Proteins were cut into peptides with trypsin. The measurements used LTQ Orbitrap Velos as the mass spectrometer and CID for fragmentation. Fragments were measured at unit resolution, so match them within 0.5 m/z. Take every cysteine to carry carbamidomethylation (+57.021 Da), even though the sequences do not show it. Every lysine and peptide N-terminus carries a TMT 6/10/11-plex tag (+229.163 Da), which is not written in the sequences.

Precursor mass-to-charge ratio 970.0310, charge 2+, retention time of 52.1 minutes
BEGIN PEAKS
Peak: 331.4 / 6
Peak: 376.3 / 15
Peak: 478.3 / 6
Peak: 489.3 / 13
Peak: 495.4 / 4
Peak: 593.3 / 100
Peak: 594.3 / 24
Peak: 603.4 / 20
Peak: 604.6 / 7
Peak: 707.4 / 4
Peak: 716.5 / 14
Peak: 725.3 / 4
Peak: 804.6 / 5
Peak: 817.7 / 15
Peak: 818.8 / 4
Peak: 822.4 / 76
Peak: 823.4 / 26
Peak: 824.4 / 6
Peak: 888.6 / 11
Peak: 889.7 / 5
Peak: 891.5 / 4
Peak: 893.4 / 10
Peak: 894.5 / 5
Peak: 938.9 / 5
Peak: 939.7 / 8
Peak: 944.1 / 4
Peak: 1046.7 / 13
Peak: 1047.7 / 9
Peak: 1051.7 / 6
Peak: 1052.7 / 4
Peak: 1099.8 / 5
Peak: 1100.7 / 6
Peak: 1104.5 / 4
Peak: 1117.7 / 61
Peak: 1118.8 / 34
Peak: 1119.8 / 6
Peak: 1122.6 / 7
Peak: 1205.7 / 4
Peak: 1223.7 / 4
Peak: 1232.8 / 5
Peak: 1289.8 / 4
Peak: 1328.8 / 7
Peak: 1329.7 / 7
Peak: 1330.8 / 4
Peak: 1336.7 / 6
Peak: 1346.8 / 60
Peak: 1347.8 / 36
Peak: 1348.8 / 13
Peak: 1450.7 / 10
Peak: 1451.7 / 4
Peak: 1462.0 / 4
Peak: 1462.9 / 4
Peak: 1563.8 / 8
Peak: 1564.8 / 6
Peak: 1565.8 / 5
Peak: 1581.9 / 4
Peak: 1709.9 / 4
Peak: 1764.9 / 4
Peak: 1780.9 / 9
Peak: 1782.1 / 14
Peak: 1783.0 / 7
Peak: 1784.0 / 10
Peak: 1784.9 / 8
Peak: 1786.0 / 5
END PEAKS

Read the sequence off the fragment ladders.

Given a precursor m/z of 970.0310 and a charge of 2+, the neutral mass equals 1938.047 Da.

The y-ion series, read from the C-terminus, with a start of 19.018 (water plus a proton):
y1 376.3: +357.3 = K(+229.16)
y2 489.3: +113.0 = L/I
y3 603.4: +114.1 = N
y4 716.5: +113.1 = L/I
y5 817.7: +101.2 = T
y6 888.6: +70.9 = A
y8 1046.7: +158.1 = a gap (could be A + S, or G + T, in either order)
y9 1117.7: +71.0 = A
y10 1232.8: +115.1 = D
y11 1289.8: +57.0 = G
y12 1346.8: +57.0 = G
Subtracting the last y ion from MH+: 592.3 = residues left unassigned

b ladder (N-terminus first), start = proton (1.007):
b2 478.3: +477.3 = a gap (could be F + T, or M(+15.99) + T, after taking off the terminal +229.16, in either order)
b3 593.3: +115.0 = D
b ion 707.4: +114.1 = possibly N, or G + G
b ion 822.4: +115.0 = D
b ion 893.4: +71.0 = A
b ion 1122.6: +229.2 = a gap (could be D + N, or Q + T, in either order)
b ion 1223.7: +101.1 = T
b ion 1336.7: +113.0 = L/I
b ion 1450.7: +114.0 = N
b ion 1563.8: +113.1 = L/I
Mass difference, last b ion to MH+ minus H2O: 357.2 = K(+229.16)

Together the steps give <477.3>DGGDA<158.1>ATLNLK, with each open stretch written as its mass. Any L could be I.

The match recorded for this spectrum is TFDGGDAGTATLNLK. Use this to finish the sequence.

Gap 477.3 -> (+229.16)-TF (477.279)
Gap 158.1 -> GT (158.069)
Calculated mass 1938.046 Da; observed 1938.047 Da.

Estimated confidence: 99%
Assigned peaks: 376.3 is y1 | 478.3 is b2 | 489.3 is y2 | 495.4 is y7++ | 593.3 is b3 | 594.3 is b3 isotope | 603.4 is y3 | 604.6 is y3 isotope | 707.4 is b5 | 716.5 is y4 | 817.7 is y5 | 818.8 is y5 isotope | 822.4 is b6 | 823.4 is b6 isotope | 888.6 is y6 | 889.7 is y6 isotope | 893.4 is b7 | 894.5 is b7 isotope | 1046.7 is y8 | 1047.7 is y8 isotope | 1099.8 is y9-H2O | 1100.7 is y9-NH3 | 1104.5 is b10-H2O | 1117.7 is y9 | 1118.8 is y9 isotope | 1122.6 is b10 | 1205.7 is b11-H2O | 1223.7 is b11 | 1232.8 is y10 | 1289.8 is y11 | 1328.8 is y12-H2O | 1336.7 is b12 | 1346.8 is y12 | 1347.8 is y12 isotope | 1450.7 is b13 | 1451.7 is b13 isotope | 1563.8 is b14 | 1564.8 is b14 isotope